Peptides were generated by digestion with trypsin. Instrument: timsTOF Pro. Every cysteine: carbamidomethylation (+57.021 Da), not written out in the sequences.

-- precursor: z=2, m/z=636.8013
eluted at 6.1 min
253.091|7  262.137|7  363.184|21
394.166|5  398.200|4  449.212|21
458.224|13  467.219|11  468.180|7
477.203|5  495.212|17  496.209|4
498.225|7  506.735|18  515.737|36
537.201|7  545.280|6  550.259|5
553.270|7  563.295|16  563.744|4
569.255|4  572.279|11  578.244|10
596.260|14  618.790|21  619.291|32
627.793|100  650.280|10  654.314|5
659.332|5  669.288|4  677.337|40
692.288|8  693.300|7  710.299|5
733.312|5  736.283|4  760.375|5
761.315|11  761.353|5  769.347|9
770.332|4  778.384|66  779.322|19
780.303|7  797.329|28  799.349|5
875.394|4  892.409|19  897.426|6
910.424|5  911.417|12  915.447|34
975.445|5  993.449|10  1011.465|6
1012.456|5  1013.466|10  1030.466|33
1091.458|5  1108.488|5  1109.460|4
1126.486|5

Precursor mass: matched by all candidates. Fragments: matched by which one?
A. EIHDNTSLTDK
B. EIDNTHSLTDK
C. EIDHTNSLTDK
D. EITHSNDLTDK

Pick C, EIDHTNSLTDK. Matches (b and y ions) = 14 for A, 14 for B, 18 for C and 10 for D.

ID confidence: very high
Peak identities: 253.091: int. DH | 262.137: y2 | 363.184: y3 | 458.224: y8²⁺ | 467.219: a4 | 468.180: int. DHTN | 477.203: b4-H2O | 495.212: b4 | 506.735: y9-H2O²⁺ | 515.737: y9²⁺ | 545.280: y5-H2O | 563.295: y5 | 563.744: b10²⁺ | 572.279: y10²⁺ | 578.244: b5-H2O | 596.260: b5 | 627.793: p-H2O²⁺ | 659.332: y6-H2O | 677.337: y6 | 692.288: b6-H2O | 710.299: b6 | 760.375: y7-H2O | 761.353: y7-NH3 | 778.384: y7 | 779.322: b7-H2O | 780.303: b7-NH3 | 797.329: b7 | 892.409: b8-H2O | 897.426: y8-H2O | 910.424: b8 | 915.447: y8 | 993.449: b9-H2O | 1011.465: b9 | 1012.456: y9-H2O | 1030.466: y9 | 1108.488: b10-H2O | 1109.460: b10-NH3 | 1126.486: b10